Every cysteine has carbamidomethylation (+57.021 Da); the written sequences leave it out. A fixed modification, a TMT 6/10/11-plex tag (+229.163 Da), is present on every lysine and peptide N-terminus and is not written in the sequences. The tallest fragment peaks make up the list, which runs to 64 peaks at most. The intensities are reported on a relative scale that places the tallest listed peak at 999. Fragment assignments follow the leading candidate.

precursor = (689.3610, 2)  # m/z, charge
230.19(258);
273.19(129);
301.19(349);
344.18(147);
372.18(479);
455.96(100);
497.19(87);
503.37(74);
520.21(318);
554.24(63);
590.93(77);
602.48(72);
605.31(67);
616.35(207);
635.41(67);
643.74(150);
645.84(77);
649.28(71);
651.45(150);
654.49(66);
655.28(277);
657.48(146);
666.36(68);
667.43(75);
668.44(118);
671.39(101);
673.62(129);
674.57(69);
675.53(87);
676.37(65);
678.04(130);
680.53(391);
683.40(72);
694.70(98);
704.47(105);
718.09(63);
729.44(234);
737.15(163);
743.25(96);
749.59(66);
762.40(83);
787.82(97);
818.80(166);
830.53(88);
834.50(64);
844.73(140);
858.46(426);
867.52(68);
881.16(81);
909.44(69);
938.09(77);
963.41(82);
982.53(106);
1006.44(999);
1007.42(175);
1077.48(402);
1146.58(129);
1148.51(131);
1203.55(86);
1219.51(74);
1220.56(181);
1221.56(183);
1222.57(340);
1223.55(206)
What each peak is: 520.21 y4, 649.28 y5, 762.40 y6, 909.44 y7, 1006.44 y8, 1077.48 y9, 301.19 b1, 372.18 b2, 616.35 b4, 729.44 b5, 858.46 b6, 1146.58 b8, 1203.55 b9, 273.19 a1, 344.18 a2, 680.53 p-H2O(2+), 1007.42 y8 M+1
What it could be:
* AAPFLECQGR: 99%
Modifications: only the fixed ones | Calculated monoisotopic mass: 1376.7074 Da | Source protein: Collagen alpha-4(IV) chain (COL4A4, P53420) | Residues: 1628-1637 | Species: Homo sapiens

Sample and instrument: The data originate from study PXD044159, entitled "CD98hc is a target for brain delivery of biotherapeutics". The sample was obtained from Homo sapiens. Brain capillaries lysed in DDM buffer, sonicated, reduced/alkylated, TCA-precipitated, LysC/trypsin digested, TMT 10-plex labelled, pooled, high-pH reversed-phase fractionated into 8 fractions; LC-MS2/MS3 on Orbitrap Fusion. Digestion of the proteins employed trypsin. How were the spectra acquired? On Orbitrap Fusion, using CID. Fragment masses are of low resolution, good to about 0.5 m/z.